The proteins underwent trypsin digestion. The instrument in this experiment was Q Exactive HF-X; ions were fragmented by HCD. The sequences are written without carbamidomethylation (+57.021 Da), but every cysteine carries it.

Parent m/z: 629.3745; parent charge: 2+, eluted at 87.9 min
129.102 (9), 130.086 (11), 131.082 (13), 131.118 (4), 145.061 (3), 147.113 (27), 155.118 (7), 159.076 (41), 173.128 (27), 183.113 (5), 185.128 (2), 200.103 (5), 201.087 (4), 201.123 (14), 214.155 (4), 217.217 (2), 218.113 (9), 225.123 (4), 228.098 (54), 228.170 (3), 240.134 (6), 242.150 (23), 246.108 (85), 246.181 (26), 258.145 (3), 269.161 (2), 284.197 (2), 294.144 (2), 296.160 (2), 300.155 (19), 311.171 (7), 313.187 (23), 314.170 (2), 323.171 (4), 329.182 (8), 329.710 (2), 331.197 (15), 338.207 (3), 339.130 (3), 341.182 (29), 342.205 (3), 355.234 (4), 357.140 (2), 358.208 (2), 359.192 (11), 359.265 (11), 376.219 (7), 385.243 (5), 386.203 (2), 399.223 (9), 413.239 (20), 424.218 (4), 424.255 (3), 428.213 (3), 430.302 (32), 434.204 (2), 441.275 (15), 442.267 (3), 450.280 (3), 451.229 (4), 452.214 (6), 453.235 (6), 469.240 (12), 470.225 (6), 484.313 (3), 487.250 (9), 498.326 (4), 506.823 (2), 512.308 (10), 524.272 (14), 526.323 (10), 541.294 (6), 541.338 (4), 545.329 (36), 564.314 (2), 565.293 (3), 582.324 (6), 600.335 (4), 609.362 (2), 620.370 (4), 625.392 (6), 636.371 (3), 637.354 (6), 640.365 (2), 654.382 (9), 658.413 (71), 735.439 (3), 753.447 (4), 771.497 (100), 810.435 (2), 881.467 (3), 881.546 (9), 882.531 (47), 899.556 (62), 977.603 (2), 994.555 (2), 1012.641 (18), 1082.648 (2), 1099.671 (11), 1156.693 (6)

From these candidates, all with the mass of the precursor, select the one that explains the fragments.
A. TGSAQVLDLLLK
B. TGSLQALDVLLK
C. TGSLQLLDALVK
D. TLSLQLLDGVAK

Selected: C, TGSLQLLDALVK. The number of matched b and y ions is 7 for A, 12 for B, 19 for C and 2 for D.

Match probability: 0.99
Ion assignments: 771.497: y7, 246.108: b3, 658.413: y6, 899.556: y8, 228.098: b3-H2O, 882.531: y8-NH3, 159.076: b2, 545.329: y5, 430.302: y4, 341.182: b4-H2O, 173.128: internal SL-CO, 147.113: y1, 246.181: y2, 242.150: internal LQ, 413.239: internal LLDA, 300.155: internal LDA, 1012.641: y9, 441.275: y8-H2O²⁺, 331.197: a4, 201.123: internal SL, 131.082: a2, 469.240: b5-H2O, 130.086: y1-NH3, 359.192: b4, 359.265: y3, 1099.671: y10, 218.113: a3, 487.250: b5, 399.223: internal DALV, 881.546: y8-H2O, 129.102: y1-H2O, 329.182: internal SLQ, 311.171: internal SLQ-H2O, 240.134: internal GSL-H2O, 1156.693: y11, 470.225: b5-NH3, 582.324: b6-H2O, 183.113: internal SL-H2O, 620.370: prec-H2O²⁺, 600.335: b6, 355.234: internal LQL, 214.155: internal LQ-CO, 541.338: y10-H2O²⁺, 228.170: y2-H2O, 450.280: y8²⁺, 342.205: internal LLD, 145.061: internal GS, 881.467: b9-H2O, 442.267: internal SLQL, 258.145: internal GSL, 185.128: internal AL, 994.555: b10-H2O, 1082.648: y10-NH3, 329.710: y6²⁺, 284.197: internal ALV, 386.203: internal GSLQ, 810.435: b8-H2O, 506.823: y9²⁺